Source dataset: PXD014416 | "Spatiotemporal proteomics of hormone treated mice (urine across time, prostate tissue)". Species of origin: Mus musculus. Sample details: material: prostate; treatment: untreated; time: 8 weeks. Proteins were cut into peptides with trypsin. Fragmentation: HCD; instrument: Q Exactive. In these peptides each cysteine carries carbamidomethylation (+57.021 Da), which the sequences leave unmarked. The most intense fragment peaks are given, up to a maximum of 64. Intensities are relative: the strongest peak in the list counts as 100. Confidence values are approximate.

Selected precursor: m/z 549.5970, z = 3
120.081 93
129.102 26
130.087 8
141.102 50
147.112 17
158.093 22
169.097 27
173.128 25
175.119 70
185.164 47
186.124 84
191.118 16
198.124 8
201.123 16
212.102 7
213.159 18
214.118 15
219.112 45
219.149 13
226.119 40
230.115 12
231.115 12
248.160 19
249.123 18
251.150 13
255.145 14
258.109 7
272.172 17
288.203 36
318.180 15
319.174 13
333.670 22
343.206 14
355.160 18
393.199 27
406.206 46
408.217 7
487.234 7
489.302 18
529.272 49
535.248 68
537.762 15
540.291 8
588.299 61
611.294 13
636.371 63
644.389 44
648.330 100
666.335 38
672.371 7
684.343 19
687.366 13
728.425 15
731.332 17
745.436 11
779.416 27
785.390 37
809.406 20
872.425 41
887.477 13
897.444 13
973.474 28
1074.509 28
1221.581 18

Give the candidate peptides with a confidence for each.
APQEFTTSHLESGSR
Match probability: 0.99
Close rivals: none found

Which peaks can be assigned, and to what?
mz,ion
120.081,immonium F
141.102,a2
158.093,y1-NH3
169.097,b2
175.119,y1
198.124,int PQ-CO
226.119,int PQ
230.115,int QE-CO
231.115,int FT-H2O
249.123,int FT
251.150,int HL
258.109,int QE
319.174,y3
355.160,int PQE
393.199,y7++
406.206,y4
487.234,y9++
535.248,y5
537.762,y10++
611.294,y11++
648.330,y6
731.332,y13-NH3++
785.390,y7
872.425,y8
973.474,y9
1074.509,y10
1221.581,y11
Apparently also in the isolation window: FAVLHGEAPR/2 at m/z 548.80, with b2 219.112, y2 272.172, b3 318.180, y5 529.272, y6 666.335, y7 779.416